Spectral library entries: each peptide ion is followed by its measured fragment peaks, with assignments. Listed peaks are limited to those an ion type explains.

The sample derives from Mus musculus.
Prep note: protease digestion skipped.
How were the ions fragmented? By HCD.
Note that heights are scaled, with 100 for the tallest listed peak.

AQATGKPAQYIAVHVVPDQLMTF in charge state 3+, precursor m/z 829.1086
1299.7109, 6% "b13"; 1110.0896, 5% "b21²⁺"; 1044.5692, 17% "b20²⁺"; 988.0267, 31% "b19²⁺"; 923.9975, 10% "b18²⁺"; 817.9572, 44% "b16²⁺"; 768.4231, 22% "b15²⁺"; 718.8879, 15% "b14²⁺"; 585.2725, 5% "int(PDQLM)"; 557.3065, 7% "b6";
454.2314, 13% "int(PDQL)"; 398.1763, 7% "y3"; 380.1654, 11% "y3-H2O"; 372.1891, 10% "b4"; 358.2095, 5% "int(ATGK)"; 341.1468, 38% "int(PDQ)"; 336.2041, 8% "int(VHV)"; 297.1568, 5% "int(PAQ)"; 287.1724, 8% "int(TGK)"; 271.1410, 14% "b3";
267.1349, 100% "y2"; 249.1243, 15% "y2-H2O"; 242.1507, 5% "int(QL)"; 237.1354, 6% "int(VH)"; 233.0963, 33% "int(MT)"; 230.1144, 14% "int(ATG)"; 213.0878, 17% "int(PD)"; 205.1015, 13% "int(MT-CO)"; 200.1037, 42% "b2"; 197.1292, 5% "int(VP)";
186.1244, 11% "int(GK)"; 185.0928, 6% "int(PD-CO)"; 183.0771, 12% "b2-NH3"; 173.0928, 5% "int(AT)"; 169.1342, 6% "int(VP-CO)"; 166.0869, 51% "y1"; 155.0821, 7% "int(AT-H2O)"; 136.0763, 30% "immonium Y"; 120.0815, 67% "immonium F"; 110.0721, 37% "immonium H";
104.0537, 48% "immonium M"; 101.0718, 22% "immonium Q"
Confidence: 0.99

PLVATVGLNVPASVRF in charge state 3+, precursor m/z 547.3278
889.4919, 4% "y8"; 865.5165, 9% "b9"; 847.5060, 3% "b9-H2O"; 775.4480, 3% "y7"; 751.4735, 3% "b8"; 733.4632, 4% "b8-H2O"; 676.3800, 100% "y6"; 659.3528, 4% "y6-NH3"; 638.3893, 12% "b7"; 620.3787, 8% "b7-H2O";
581.3675, 3% "b6"; 579.3269, 15% "y5"; 563.3571, 7% "b6-H2O"; 508.2896, 9% "y4"; 482.2990, 6% "b5"; 464.2883, 6% "b5-H2O"; 381.2509, 6% "b4"; 338.6936, 30% "y6²⁺"; 310.2134, 6% "b3"; 285.1566, 5% "int(GLN)";
228.1352, 4% "int(LN)"; 211.1448, 10% "b2"; 183.1499, 8% "a2"; 171.1134, 5% "int(VA)"; 169.0977, 6% "int(PA)"; 143.1184, 4% "int(VA-CO)"; 141.1027, 6% "int(PA-CO)"; 120.0814, 6% "immonium F"
Confidence: 0.99